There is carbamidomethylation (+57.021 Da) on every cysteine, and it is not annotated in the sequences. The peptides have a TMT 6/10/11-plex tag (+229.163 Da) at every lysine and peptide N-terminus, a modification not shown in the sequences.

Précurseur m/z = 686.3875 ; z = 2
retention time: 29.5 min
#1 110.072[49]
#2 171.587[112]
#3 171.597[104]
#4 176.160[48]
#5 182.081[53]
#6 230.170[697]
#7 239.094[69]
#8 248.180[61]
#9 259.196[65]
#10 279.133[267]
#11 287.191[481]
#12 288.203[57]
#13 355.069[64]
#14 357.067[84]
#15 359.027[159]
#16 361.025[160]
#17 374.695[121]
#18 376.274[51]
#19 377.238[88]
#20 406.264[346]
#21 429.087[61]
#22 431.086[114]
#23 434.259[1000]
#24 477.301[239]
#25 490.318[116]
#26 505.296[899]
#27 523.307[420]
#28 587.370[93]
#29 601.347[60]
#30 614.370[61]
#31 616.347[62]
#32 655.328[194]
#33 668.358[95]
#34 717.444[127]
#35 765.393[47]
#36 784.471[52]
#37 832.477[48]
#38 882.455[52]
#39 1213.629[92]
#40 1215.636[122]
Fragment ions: 376.274 -> y1 +K, 490.318 -> y3 +GG, 717.444 -> y5 +QV, 832.477 -> y6 +D, 377.238 -> b1 +F, 655.328 -> b3 +YD, 882.455 -> b5 +QV, 230.170 -> tag ion
Ranked matches: {"FYDQVGGK": "90%"}
Share of listed intensity explained: 19% | Cleavages seen: 5 of 7 | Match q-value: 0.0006 | Observed mass: 1370.760 Da

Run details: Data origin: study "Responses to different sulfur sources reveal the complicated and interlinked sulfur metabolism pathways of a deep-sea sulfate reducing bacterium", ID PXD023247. The material is from Oceanidesulfovibrio marinus. Recorded for this sample: run type: fraction series; strain: CS1; material: cells. The digestion used trypsin. The instrument was Q Exactive Plus, and the fragmentation method was HCD.